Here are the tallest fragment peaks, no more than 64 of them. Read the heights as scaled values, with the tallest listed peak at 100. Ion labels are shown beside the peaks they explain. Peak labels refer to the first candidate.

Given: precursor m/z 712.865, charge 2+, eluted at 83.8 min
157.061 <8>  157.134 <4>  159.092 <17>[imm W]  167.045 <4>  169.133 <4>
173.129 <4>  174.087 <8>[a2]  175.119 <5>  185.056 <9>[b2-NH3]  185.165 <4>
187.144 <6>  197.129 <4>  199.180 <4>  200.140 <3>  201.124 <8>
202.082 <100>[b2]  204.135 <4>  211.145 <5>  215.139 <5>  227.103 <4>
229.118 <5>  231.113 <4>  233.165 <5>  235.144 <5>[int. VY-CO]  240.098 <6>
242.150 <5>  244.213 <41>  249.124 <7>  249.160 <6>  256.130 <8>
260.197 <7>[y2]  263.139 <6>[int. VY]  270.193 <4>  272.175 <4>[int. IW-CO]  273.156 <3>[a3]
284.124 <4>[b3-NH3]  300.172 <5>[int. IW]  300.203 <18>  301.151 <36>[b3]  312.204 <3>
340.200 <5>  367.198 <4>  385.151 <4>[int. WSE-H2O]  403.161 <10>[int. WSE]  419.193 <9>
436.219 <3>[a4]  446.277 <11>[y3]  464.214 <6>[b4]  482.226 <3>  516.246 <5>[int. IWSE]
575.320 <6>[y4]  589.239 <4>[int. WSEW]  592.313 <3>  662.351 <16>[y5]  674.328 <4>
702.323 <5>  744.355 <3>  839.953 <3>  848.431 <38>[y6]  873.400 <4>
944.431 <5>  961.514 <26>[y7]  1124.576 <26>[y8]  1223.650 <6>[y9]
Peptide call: SNVYIWSEWLK
Estimated probability: 99%
Formula: C69H97N15O18 | Calculated monoisotopic mass: 1423.7136 Da | Matched intensity: 61% | Bonds covered: 8 of 10 | Source protein: WW domain-containing protein (EHI_188220, C4M196) | Species: Entamoeba histolytica

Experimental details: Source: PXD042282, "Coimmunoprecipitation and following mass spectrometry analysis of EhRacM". The sample was obtained from Entamoeba histolytica HM-1:IMSS. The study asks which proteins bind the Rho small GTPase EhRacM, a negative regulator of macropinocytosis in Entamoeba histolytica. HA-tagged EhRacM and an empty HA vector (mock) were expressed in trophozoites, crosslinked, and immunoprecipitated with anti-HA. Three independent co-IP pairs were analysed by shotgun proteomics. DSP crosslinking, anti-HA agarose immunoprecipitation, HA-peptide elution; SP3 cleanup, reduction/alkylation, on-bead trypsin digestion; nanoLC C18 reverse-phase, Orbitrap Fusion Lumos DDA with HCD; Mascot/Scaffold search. Digestion: trypsin. MS instrument: Orbitrap Fusion Lumos.